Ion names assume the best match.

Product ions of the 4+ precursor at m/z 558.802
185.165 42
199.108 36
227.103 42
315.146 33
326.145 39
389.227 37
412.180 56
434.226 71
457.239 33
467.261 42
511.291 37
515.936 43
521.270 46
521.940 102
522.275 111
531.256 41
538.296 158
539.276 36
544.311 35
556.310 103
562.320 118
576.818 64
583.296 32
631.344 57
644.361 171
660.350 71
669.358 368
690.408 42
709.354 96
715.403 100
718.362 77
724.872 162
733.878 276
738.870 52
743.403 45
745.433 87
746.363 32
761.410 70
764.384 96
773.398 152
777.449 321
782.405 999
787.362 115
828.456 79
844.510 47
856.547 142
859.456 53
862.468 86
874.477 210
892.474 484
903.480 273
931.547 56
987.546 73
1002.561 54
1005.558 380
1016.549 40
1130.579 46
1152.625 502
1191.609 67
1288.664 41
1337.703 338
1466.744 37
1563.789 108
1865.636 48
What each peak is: 434.226 [y4+] | 562.320 [y5+] | 777.449 [y7+] | 389.227 [y7++] | 892.474 [y8+] | 1005.558 [y9+] | 1152.625 [y10+] | 576.818 [y10++] | 1337.703 [y12+] | 669.358 [y12++] | 1466.744 [y13+] | 733.878 [y13++] | 782.405 [y14++] | 521.940 [y14+++] | 556.310 [b6+] | 544.311 [y5-H2O+] | 987.546 [y9-H2O+] | 660.350 [y12-H2O++] | 724.872 [y13-H2O++] | 773.398 [y14-H2O++] | 467.261 [b5-H2O+] | 538.296 [b6-H2O+] | 185.165 [a2+] | 199.108 [int(PE-CO)] | 227.103 [int(PE)] | 412.180 [int(PEGQ)] | 522.275 [y14+++ M+1]
Proposed peptide: VLNASAIPEGQFIDSKKASEK 99%
Calculated monoisotopic mass: 2231.1798 Da
Explained intensity: 65%
Backbone bonds with an ion: 10 of 20
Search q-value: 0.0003

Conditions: In terms of species, the sample is from Mus musculus. Sample details: strain: CBB6F1; material: mandible (dentary); genotype: wild type; treatment: post-mortem at 21 °C; time: 24 h post-mortem. enzyme=trypsin. Instrument | Q Exactive.